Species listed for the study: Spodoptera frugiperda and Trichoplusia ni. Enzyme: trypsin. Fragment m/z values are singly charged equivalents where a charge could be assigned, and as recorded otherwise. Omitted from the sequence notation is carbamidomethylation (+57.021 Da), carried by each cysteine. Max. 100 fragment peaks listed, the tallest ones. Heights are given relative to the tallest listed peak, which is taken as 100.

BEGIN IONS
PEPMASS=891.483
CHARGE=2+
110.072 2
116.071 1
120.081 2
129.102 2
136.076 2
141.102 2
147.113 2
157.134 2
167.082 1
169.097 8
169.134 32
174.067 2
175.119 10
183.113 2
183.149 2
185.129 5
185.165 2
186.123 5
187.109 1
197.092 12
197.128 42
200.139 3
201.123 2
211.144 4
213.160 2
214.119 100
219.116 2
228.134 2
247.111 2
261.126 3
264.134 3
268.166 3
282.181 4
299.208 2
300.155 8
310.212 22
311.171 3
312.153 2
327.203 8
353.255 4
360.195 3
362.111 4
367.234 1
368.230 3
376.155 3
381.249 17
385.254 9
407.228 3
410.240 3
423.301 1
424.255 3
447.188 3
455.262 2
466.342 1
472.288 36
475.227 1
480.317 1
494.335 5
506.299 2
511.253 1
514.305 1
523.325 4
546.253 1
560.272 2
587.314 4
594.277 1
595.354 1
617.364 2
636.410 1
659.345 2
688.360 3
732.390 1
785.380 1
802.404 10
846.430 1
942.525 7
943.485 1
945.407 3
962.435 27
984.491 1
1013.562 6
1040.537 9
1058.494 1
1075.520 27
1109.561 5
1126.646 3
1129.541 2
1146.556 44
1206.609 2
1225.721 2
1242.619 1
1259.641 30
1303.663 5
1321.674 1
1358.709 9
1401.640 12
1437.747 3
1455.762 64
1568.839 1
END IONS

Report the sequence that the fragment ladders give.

For the precursor at m/z 891.483 in charge state 2+, the neutral mass is 1780.951 Da.

y ions, from the C-terminus, starting at water plus a proton (19.018):
y1 175.119: +156.101 = R
y3 385.254: +210.135 = a gap that fits L/I + P (order open)
y4 472.288: +87.034 = S
y5 587.314: +115.026 = D
y6 688.360: +101.046 = T
y7 802.404: +114.044 = N
y8 962.435: +160.031 = C(+57.02)
y9 1075.520: +113.085 = L/I
y10 1146.556: +71.036 = A
y11 1259.641: +113.085 = L/I
y12 1358.709: +99.068 = V
y13 1455.762: +97.053 = P
y14 1568.839: +113.077 = L/I
Step from the final y ion to the whole peptide (MH+): 213.12 = a gap that fits G + R, or N + V (order open)

b series from the N-terminal end, starting value H+ (1.007):
b2 214.119: +213.112 = a gap that fits G + R, or N + V (order open)
b3 327.203: +113.084 = L/I
b4 424.255: +97.052 = P
b5 523.325: +99.070 = V
b6 636.410: +113.085 = L/I

These singly charged ions give only part of the sequence: {213.112}LPVLALCNTDS{210.135}R. Any L could be I.

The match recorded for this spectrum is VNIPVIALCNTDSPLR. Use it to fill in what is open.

VN accounts for the 213.112 gap (calc. 213.111).
PL accounts for the 210.135 gap (calc. 210.137).
Total: 1780.951 Da calculated, 1780.951 Da from the precursor.

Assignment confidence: 99%
Peak assignments: 175.12 (y1), 385.25 (y3), 472.29 (y4), 587.31 (y5), 688.36 (y6), 802.40 (y7), 962.44 (y8), 1075.52 (y9), 1146.56 (y10), 1259.64 (y11), 1358.71 (y12), 1455.76 (y13), 1568.84 (y14), 214.12 (b2), 327.20 (b3), 424.26 (b4), 523.33 (b5), 636.41 (b6), 368.23 (y3-NH3), 455.26 (y4-NH3), 785.38 (y7-NH3), 945.41 (y8-NH3), 1058.49 (y9-NH3), 1242.62 (y11-NH3), 1437.75 (y13-H2O), 197.09 (b2-NH3), 407.23 (b4-NH3), 506.30 (b5-NH3), 186.12 (a2), 299.21 (a3), 157.13 (internal-IA-CO), 169.13 (internal-PV-CO), 183.15 (internal-IP-CO), 185.13 (internal-IA), 185.17 (internal-VI-CO), 197.13 (internal-PV), 200.14 (internal-NI-CO), 211.14 (internal-IP), 213.16 (internal-VI), 228.13 (internal-NI), 310.21 (internal-IPV), 381.25 (internal-PVIA), 494.34 (internal-PVIAL)